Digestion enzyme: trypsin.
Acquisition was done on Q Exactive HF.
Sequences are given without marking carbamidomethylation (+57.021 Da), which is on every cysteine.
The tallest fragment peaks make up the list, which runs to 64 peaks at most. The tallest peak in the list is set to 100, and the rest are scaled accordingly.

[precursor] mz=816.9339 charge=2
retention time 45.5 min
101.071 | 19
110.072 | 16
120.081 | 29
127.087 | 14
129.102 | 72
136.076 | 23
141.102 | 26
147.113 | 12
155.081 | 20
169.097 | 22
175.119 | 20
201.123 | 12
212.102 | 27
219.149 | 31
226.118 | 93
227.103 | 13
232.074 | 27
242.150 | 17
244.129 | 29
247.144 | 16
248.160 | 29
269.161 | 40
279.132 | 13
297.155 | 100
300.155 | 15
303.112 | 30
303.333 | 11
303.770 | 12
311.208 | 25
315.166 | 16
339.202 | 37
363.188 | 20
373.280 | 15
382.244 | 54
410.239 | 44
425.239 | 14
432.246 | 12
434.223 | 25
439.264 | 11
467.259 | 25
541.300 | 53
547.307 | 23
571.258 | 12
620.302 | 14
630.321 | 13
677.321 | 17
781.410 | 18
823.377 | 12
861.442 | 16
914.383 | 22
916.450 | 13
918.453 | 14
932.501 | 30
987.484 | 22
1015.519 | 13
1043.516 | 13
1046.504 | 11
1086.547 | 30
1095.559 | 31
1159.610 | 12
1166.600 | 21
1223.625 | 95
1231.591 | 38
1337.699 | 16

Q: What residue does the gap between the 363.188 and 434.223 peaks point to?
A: The spacing of 71.035 matches alanine (A), whose residue mass is 71.037.

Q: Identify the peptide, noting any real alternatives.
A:
  APGAIGAYSQAVIADKT, 0.99

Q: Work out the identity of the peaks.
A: 248.160 y2, 363.188 y3, 434.223 y4, 547.307 y5, 932.501 y9, 1095.559 y10, 1166.600 y11, 1223.625 y12, 781.410 y16++, 169.097 b2, 226.118 b3, 297.155 b4, 410.239 b5, 467.259 b6, 916.450 b10, 987.484 b11, 1086.547 b12, 141.102 a2, 269.161 a4, 382.244 a5, 439.264 a6, 127.087 internal-PG-CO, 155.081 internal-PG, 242.150 internal-GAI, 244.129 internal-DK, 300.155 internal-IAD, 315.166 internal-ADK, 339.202 internal-PGAI, 101.071 imm Q, 136.076 imm Y

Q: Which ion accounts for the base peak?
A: The ion observed at m/z 297.155 is b4. It represents the first 4 residues (APGA), charge 1+.